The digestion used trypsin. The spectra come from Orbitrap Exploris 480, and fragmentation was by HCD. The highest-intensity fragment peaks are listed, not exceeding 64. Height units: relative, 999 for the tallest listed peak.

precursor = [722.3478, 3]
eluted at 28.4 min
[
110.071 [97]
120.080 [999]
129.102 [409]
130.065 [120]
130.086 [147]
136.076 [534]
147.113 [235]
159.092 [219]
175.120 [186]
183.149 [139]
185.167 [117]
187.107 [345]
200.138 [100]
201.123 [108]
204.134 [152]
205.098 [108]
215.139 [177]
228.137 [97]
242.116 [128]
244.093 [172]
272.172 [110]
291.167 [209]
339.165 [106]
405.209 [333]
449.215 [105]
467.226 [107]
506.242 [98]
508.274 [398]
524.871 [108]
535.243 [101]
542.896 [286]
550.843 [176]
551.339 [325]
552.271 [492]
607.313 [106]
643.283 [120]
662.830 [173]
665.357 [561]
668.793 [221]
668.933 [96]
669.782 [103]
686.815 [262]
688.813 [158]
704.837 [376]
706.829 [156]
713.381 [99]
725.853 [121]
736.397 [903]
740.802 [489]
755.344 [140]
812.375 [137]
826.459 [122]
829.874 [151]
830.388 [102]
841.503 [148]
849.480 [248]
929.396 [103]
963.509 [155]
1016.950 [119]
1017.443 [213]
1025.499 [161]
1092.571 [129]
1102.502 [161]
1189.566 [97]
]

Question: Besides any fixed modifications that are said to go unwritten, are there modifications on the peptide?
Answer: Nope.

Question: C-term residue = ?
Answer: Lysine (K)

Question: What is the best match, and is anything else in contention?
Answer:
#1 SGPPGASSNGFNENLALFNSGK (high, 99%)

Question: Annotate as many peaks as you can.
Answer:
imm. F 120.080
y1-H2O 129.102
y1-NH3 130.086
y1 147.113
y2-NH3 187.107
y2 204.134
internal-GF 205.098
b3 242.116
internal-NE 244.093
y3 291.167
b4 339.165
y4 405.209
b6-H2O 449.215
b6 467.226
y5-NH3 535.243
y5 552.271
y6 665.357
y7 736.397
b9 755.344
y8 849.480
y9 963.509
y10 1092.571
y11-NH3 1189.566

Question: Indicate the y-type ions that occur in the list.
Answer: y1, y2, y3, y4, y5, y6, y7, y8, y9 and y10.